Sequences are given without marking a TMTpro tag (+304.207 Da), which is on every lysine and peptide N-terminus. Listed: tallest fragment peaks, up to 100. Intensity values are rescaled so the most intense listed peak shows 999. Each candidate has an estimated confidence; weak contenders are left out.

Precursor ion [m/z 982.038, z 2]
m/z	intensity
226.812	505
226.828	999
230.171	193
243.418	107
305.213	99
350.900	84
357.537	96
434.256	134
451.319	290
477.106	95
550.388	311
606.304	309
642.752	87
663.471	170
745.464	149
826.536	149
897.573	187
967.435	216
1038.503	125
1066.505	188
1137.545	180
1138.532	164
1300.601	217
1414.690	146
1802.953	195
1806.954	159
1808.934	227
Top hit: EGDMTEVAYIVK
P(correct): 99%
Mods: only the fixed ones
Molecular formula: C75[13C]14H145N15[15N]4O27S
Bond coverage: 8 of 11
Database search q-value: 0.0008
From protein: Putative transcriptional regulator (Bd3465, Q6MHS5)
Neutral mass: 1962.061 Da
Order not fixed by the main ion series: G2-D3, M4-E6
Annotation:
451.32: y1
550.39: y2
663.47: y3
826.54: y4
897.57: y5
434.26: b1
606.30: b3
967.44: b6
1066.51: b7
1137.55: b8
1300.60: b9
1038.50: a7
305.21: cleaved tag

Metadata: Source organism: Bdellovibrio bacteriovorus HD100. Proteolysis was carried out with trypsin. Data were collected on Orbitrap Fusion Lumos.